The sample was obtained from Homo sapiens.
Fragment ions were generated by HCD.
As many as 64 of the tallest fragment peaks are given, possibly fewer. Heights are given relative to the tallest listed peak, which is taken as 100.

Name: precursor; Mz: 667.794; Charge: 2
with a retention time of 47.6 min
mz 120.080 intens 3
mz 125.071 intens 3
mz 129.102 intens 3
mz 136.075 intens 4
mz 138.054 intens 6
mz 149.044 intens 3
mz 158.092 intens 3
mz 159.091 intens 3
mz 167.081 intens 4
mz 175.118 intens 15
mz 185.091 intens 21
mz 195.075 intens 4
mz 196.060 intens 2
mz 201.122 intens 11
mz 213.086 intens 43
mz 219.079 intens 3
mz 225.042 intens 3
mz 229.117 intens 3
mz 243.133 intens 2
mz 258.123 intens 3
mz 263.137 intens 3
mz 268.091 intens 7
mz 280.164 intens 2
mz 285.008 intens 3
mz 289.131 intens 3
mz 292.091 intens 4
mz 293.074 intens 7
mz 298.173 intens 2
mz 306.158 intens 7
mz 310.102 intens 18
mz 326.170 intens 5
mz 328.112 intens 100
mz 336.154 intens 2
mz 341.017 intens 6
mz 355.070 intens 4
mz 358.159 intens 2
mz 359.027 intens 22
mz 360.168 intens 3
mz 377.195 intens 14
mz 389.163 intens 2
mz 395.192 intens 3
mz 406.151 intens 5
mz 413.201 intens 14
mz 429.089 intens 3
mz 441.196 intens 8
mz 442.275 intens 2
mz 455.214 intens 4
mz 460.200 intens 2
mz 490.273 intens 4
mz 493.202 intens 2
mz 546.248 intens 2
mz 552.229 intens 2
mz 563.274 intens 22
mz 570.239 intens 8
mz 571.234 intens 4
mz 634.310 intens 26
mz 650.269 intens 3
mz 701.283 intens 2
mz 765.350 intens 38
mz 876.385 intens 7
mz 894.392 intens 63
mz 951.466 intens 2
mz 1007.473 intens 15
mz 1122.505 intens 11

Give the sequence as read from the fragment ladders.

The precursor ion (m/z 667.794, charge 2+) has a neutral mass of 1333.573 Da.

Start at 19.018 (water plus a proton) and follow the y series from the C-terminus:
y1 175.118: +156.100 = R
y2 306.158: +131.040 = M
y3 377.195: +71.037 = A
y4 563.274: +186.079 = W
y5 634.310: +71.036 = A
y6 765.350: +131.040 = M
y7 894.392: +129.042 = E
y8 1007.473: +113.081 = L/I
y9 1122.505: +115.032 = D
Gap between the last y ion and the whole peptide (MH+): 212.08 = a gap that may be D + P (this step gives no order)

b series, read from the N-terminus, starting from a proton (1.007):
b2 213.086: +212.079 = a gap that may be D + P (this step gives no order)
b3 328.112: +115.026 = D
b4 441.196: +113.084 = L/I
b5 570.239: +129.043 = E
b6 701.283: +131.044 = M

Putting the steps together: [212.079 Da]DLEMAWAMR. This is not a full sequence. Each L may be isoleucine.

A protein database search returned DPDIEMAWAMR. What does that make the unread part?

212.079: DP, 212.080 by calculation
The whole peptide comes to 1333.579 Da, against 1333.573 measured.

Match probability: 99%
Peak annotations:
ion	m/z
y1-NH3	158.092
immonium W	159.091
y1	175.118
a2	185.091
b2-H2O	195.075
int. DI-CO	201.122
b2	213.086
int. DI	229.117
int. IE	243.133
int. AW	258.123
y2-NH3	289.131
y2	306.158
b3-H2O	310.102
int. PDI	326.170
b3	328.112
int. DIE	358.159
y3-NH3	360.168
y3	377.195
int. MAW	389.163
a4	413.201
b4	441.196
int. PDIE	455.214
int. MAWA	460.200
y4-NH3	546.248
b5-H2O	552.229
y4	563.274
b5	570.239
y5	634.310
b6	701.283
y6	765.350
y7-H2O	876.385
y7	894.392
y8	1007.473
y9	1122.505